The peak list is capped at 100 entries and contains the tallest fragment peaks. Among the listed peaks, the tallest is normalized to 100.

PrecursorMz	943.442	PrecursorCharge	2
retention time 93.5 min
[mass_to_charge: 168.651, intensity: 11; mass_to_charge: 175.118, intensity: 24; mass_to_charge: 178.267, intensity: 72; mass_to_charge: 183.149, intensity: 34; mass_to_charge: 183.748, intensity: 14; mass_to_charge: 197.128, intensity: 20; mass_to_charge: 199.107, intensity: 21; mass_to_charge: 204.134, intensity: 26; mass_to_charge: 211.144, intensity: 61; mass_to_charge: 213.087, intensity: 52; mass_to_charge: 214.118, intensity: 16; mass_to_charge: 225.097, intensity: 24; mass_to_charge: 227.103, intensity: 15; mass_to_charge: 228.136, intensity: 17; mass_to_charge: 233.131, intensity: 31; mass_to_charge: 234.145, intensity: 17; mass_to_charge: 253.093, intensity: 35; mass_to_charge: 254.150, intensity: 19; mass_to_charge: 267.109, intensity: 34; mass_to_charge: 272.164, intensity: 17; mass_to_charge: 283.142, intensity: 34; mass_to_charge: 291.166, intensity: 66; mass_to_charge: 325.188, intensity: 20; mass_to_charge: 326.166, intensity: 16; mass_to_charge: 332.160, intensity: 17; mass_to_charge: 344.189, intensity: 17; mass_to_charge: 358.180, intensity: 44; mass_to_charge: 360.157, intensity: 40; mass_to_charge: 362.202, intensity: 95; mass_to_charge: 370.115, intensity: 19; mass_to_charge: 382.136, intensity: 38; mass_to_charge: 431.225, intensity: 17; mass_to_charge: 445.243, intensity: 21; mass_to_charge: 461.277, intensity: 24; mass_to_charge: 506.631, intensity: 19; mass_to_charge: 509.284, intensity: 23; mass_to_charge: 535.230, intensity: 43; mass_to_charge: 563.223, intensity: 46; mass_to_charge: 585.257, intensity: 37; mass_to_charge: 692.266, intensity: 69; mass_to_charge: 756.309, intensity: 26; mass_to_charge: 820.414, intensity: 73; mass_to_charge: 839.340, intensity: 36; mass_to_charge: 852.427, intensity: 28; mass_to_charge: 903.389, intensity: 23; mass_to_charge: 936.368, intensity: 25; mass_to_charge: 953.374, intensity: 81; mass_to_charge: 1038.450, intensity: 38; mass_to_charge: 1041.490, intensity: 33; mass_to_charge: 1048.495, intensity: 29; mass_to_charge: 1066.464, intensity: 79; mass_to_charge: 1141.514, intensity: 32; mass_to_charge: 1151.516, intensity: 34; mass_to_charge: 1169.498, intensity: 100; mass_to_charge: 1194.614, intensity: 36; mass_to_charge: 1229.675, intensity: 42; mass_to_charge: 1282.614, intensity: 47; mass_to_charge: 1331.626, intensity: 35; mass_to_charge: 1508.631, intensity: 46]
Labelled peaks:
- int(VAG), 228.136
- y(2), 234.145
- a(2), 283.142
- y(3), 291.166
- int(NLP), 325.188
- y(4)-H2O, 344.189
- int(PDF), 360.157
- y(4), 362.202
- int(DHE), 382.136
- y(5), 461.277
- a(4), 535.230
- b(4), 563.223
- b(5), 692.266
- y(8), 820.414
- b(6), 839.340
- b(7), 953.374
- b(8), 1066.464
- y(11), 1194.614
Top candidate: YFDHEFNLPDFVAGSK
Confidence: 99%
Not ruled out: none
Modified residues: none
Chemical formula: C89H120N20O26
Matched intensity: 39%
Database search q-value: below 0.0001
Residues the ladder does not order: Y1-H4, P9-F11, S15-K16

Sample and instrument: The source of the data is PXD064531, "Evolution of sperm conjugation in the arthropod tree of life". Sample conditions: organism: Cuerna striata; material: spermatostyles (pooled from several males); extract: SDS-PAGE gel slice, in-gel tryptic digest; fraction: gel slice 2. The proteins had been digested by trypsin. Instrument | Orbitrap Fusion Lumos.